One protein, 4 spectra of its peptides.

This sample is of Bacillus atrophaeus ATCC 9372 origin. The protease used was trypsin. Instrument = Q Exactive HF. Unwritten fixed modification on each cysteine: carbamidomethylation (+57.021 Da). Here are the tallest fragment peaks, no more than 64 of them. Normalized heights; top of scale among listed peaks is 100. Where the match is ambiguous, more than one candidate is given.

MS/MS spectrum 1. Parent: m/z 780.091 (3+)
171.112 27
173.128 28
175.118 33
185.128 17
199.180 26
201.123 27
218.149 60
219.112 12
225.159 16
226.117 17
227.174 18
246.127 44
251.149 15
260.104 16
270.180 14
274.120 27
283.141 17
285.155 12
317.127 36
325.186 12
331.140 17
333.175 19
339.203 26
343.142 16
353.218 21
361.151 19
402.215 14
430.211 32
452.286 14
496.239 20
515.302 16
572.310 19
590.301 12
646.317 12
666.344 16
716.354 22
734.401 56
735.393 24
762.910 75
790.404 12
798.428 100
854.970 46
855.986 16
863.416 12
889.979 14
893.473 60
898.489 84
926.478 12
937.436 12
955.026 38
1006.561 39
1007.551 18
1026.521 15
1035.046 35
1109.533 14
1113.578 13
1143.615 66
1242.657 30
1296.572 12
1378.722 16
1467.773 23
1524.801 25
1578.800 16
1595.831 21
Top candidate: IGVCLSIAGPGAVHLLNGLYDAK, 0.99
Peak identities: y2 = 218.149, y3 = 333.175, y4 = 496.239, y6 = 666.344, y8 = 893.473, y9 = 1006.561, y10 = 1143.615, y10++ = 572.310, y14 = 1467.773, y14++ = 734.401, y15 = 1524.801, y15++ = 762.910, y16 = 1595.831, y16++ = 798.428, y17++ = 854.970, y18++ = 898.489, y19++ = 955.026, y20++ = 1035.046, b2 = 171.112, b3 = 270.180, b4 = 430.211, y2-NH3 = 201.123, y18-NH3++ = 889.979, y20-NH3++ = 1026.521, a4 = 402.215, int(IA) = 185.128, int(LL-CO) = 199.180, int(AGP) = 226.117, int(LL) = 227.174, int(CL-CO) = 246.127, int(HL) = 251.149, int(VC) = 260.104, int(CL) = 274.120, int(AGPG) = 283.141, int(LNG) = 285.155, int(GVC) = 317.127, int(PGAV) = 325.186, int(IAGP) = 339.203, int(CLS-H2O) = 343.142, int(CLS) = 361.151

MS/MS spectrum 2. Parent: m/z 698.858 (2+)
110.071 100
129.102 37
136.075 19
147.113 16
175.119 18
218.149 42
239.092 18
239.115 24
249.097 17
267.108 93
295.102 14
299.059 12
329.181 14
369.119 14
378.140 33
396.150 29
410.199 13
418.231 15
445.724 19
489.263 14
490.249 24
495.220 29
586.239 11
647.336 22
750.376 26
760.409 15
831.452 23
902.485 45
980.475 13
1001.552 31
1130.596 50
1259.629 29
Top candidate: HEEVAALSAAAEAK, 0.99
Peak identities: y1 = 147.113, y2 = 218.149, y4 = 418.231, y5 = 489.263, y7 = 647.336, y8 = 760.409, y9 = 831.452, y10 = 902.485, y11 = 1001.552, y12 = 1130.596, y13 = 1259.629, b2 = 267.108, b3 = 396.150, b4 = 495.220, b7 = 750.376, b10++ = 490.249, y1-H2O = 129.102, y3-H2O = 329.181, b2-H2O = 249.097, b3-H2O = 378.140, b8-H2O++ = 410.199, b9-H2O++ = 445.724, a2 = 239.115, immonium H = 110.071

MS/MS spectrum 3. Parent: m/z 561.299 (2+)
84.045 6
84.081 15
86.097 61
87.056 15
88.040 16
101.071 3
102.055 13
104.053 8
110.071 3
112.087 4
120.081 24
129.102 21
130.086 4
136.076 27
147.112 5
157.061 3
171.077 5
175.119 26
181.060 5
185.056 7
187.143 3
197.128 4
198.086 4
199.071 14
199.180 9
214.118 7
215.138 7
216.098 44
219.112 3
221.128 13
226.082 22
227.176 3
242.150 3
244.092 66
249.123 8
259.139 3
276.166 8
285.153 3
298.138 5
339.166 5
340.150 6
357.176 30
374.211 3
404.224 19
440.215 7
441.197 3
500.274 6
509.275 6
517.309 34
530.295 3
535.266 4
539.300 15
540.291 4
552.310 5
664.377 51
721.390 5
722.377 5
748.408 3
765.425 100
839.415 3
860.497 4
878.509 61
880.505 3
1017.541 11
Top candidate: NELTFIQTR, 0.99
Peak identities: y1 = 175.119, y2 = 276.166, y3 = 404.224, y4 = 517.309, y5 = 664.377, y6 = 765.425, y7 = 878.509, b2 = 244.092, b3 = 357.176, y2-NH3 = 259.139, y6-H2O++ = 374.211, y7-H2O = 860.497, b2-H2O = 226.082, b3-H2O = 339.166, b3-NH3 = 340.150, b4-H2O = 440.215, b4-NH3 = 441.197, a1 = 87.056, a2 = 216.098, int(LT-CO) = 187.143, int(LT-H2O) = 197.128, int(LT) = 215.138, int(TF-CO) = 221.128, int(IQ) = 242.150, int(TF) = 249.123, immonium E-H2O = 84.045, immonium L/I = 86.097, immonium Q = 101.071, immonium E = 102.055, immonium R-NH3 = 112.087, immonium F = 120.081

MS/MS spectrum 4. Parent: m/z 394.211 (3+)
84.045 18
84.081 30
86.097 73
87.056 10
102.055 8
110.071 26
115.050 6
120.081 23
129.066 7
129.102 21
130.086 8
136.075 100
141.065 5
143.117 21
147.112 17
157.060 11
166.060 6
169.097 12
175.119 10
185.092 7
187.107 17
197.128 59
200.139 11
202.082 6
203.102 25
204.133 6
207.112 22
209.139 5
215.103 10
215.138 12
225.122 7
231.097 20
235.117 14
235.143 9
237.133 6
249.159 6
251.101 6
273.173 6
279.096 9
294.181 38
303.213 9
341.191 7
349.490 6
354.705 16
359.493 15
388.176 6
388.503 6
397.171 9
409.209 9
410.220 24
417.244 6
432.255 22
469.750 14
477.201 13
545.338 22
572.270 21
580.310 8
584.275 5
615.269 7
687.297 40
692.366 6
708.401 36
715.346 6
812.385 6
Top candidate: ELTEYIERK, 0.99
Peak identities: y1 = 147.112, y2 = 303.213, y3 = 432.255, y4 = 545.338, y4++ = 273.173, y5 = 708.401, y5++ = 354.705, y7++ = 469.750, y1-H2O = 129.102, y1-NH3 = 130.086, y6-H2O++ = 410.220, b2-H2O = 225.122, a1 = 102.055, a2 = 215.138, immonium E-H2O = 84.045, immonium K-NH3 = 84.081, immonium L/I = 86.097, immonium Y = 136.075

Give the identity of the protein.
Pyruvate oxidase (BATR1942_20900, A0ABN3ZHM6).

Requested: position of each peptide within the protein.
NELTFIQTR (42-50), HEEVAALSAAAEAK (51-64), IGVCLSIAGPGAVHLLNGLYDAK (69-91), ELTEYIERK (320-328).

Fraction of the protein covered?
Of the 573 residues in the protein, the peptides cover 55, or 10%.